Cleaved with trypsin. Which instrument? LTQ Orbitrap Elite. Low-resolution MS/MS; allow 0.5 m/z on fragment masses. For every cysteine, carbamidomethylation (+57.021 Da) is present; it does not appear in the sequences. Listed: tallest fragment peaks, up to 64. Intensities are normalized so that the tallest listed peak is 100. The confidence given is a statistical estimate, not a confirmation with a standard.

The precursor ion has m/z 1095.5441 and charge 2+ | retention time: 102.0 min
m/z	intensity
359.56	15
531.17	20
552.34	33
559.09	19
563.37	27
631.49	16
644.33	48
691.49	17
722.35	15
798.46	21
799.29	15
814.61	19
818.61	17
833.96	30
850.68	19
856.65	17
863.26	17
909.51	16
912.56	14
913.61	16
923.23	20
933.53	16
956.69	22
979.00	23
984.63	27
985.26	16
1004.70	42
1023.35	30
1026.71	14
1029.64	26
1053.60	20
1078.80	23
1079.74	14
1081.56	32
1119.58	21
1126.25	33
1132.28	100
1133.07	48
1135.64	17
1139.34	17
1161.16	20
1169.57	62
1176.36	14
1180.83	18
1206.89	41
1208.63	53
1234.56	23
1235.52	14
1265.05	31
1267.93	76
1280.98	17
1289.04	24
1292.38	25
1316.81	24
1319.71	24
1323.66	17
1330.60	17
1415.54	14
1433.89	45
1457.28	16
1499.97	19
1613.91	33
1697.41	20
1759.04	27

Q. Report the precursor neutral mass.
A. Multiplying (m/z − 1.00728) by 2 gives a neutral mass of 2189.074 Da.

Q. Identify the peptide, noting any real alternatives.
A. [Gln->pyro-Glu]-QYQQLLNLSDAELQMWAR
Chance of being right: 90%

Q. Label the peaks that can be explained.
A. 563.37 = y4 | 691.49 = y5 | 933.53 = y7 | 1004.70 = y8 | 1119.58 = y9 | 1206.89 = y10 | 1319.71 = y11 | 1433.89 = y12 | 531.17 = b4 | 644.33 = b5 | 984.63 = b8 | 1499.97 = b13 | 1759.04 = b15 | 1053.60 = b9-H2O | 956.69 = a8

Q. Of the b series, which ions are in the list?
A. b4, b5, b8, b13 and b15.